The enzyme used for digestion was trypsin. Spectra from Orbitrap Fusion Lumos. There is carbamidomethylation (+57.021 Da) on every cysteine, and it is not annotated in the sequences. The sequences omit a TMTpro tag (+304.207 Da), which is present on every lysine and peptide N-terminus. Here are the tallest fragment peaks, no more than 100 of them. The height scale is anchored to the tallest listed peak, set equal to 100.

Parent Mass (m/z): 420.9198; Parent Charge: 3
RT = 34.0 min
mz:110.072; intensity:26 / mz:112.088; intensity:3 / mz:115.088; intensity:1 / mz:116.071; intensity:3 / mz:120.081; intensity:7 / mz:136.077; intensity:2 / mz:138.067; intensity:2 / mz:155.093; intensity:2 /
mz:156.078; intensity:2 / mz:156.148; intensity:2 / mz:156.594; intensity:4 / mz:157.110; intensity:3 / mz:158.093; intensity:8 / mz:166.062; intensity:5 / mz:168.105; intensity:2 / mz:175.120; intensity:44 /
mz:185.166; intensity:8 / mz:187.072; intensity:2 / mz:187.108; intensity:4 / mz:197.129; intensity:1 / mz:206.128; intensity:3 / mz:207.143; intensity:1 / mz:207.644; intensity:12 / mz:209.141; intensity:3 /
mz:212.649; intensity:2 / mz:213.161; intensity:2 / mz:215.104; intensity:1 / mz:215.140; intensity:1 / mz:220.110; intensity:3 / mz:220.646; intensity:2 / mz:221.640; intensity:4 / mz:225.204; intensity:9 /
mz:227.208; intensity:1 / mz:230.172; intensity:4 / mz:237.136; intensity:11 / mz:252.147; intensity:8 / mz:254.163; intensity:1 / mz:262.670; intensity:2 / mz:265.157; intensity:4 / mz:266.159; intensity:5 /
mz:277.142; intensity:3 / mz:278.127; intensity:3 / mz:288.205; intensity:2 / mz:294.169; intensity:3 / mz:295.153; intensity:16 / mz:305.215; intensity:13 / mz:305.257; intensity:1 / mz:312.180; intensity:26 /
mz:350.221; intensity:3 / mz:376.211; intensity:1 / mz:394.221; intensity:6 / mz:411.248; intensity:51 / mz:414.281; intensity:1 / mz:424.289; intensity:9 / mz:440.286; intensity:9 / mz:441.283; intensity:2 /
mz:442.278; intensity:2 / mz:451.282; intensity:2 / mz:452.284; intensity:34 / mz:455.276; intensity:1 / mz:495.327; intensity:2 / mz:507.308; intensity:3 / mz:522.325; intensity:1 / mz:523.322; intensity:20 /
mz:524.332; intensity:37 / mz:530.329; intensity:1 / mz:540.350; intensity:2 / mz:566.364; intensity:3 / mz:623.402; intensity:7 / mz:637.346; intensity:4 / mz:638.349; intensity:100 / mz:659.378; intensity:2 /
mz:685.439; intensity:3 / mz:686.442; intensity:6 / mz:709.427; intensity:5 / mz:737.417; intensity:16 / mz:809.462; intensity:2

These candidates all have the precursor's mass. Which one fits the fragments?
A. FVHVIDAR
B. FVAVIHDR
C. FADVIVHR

C (FADVIVHR). For the b and y ions, the match counts are 3 for A, 3 for B and 13 for C.

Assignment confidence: confident, 99%
Matched peaks: 175.120 = y1 | 312.180 = y2 | 156.594 = y2²⁺ | 411.248 = y3 | 206.128 = y3²⁺ | 524.332 = y4 | 262.670 = y4²⁺ | 623.402 = y5 | 809.462 = y7 | 452.284 = b1 | 523.322 = b2 | 638.349 = b3 | 737.417 = b4 | 157.110 = y1-H2O | 158.093 = y1-NH3 | 294.169 = y2-H2O | 295.153 = y2-NH3 | 394.221 = y3-NH3 | 507.308 = y4-NH3 | 424.289 = a1 | 495.327 = a2 | 709.427 = a4 | 185.166 = int(VI-CO) | 187.072 = int(AD) | 187.108 = int(DV-CO) | 209.141 = int(VH-CO) | 213.161 = int(VI) | 215.104 = int(DV) | 237.136 = int(VH) | 350.221 = int(IVH) | 110.072 = Imm-H | 112.088 = Imm-R-NH3 | 120.081 = Imm-F | 305.215 = intact tag